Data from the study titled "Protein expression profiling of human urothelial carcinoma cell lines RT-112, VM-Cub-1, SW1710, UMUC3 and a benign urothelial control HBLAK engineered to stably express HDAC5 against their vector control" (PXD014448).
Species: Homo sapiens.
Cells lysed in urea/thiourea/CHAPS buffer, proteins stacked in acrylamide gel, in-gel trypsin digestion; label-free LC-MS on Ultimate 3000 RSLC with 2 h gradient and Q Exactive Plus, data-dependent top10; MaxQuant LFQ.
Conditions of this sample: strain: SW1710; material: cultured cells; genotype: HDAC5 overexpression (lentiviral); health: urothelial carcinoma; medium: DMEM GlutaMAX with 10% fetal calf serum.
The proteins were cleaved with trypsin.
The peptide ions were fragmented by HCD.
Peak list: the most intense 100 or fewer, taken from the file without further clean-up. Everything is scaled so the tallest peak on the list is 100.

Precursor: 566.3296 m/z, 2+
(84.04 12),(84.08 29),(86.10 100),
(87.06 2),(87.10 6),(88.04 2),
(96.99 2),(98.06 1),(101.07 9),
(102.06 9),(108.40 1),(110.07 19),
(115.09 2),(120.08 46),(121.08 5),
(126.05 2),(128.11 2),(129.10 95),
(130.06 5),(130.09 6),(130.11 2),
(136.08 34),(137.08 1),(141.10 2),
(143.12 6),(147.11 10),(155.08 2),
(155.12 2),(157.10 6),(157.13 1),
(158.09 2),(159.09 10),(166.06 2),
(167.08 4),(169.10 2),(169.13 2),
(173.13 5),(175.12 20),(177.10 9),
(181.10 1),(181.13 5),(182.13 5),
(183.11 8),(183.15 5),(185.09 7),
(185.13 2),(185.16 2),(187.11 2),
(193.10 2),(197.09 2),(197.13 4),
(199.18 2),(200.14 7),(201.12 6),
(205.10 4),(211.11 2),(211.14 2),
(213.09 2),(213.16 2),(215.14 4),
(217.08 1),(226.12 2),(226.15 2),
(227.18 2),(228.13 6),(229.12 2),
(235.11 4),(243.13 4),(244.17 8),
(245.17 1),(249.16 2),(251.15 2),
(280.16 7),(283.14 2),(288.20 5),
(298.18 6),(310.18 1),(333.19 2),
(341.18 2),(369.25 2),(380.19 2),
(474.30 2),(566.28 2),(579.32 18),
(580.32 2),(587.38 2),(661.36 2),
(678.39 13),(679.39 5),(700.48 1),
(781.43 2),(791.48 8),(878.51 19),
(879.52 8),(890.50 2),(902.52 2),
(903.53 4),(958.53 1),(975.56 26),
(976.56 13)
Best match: (cam)-VPSLVGSFIR (90%)
Modified residues: carbamidomethylation on the N-terminus
Chemical formula: C52H86N14O14
Calculated mass: 1130.6448 Da
Explained intensity: 61%
Organism: Homo sapiens
Measured neutral mass: 1130.645 Da
Order taken from the database: G6-F8
Labelled peaks:
mz,ion
86.10,imm. L/I
129.10,a1
120.08,imm. F
975.56,y9
175.12,y1
878.51,y8
579.32,y5
976.56,y9+i
678.39,y6
791.48,y7
879.52,y8+i
183.11,internal-SL-H2O
280.16,internal-PSL-H2O
185.09,internal-PS
87.10,imm. L/I+i
201.12,internal-SL
298.18,internal-PSL
157.10,b1
288.20,y2
173.13,internal-SL-CO
679.39,y6+i
121.08,imm. F+i
235.11,internal-SF
167.08,internal-PS-H2O
213.16,internal-LV
130.11,a1+i
158.09,y1-NH3
226.15,a2
580.32,y5+i
185.16,internal-LV-CO
661.36,y6-NH3
341.18,b3
958.53,y9-NH3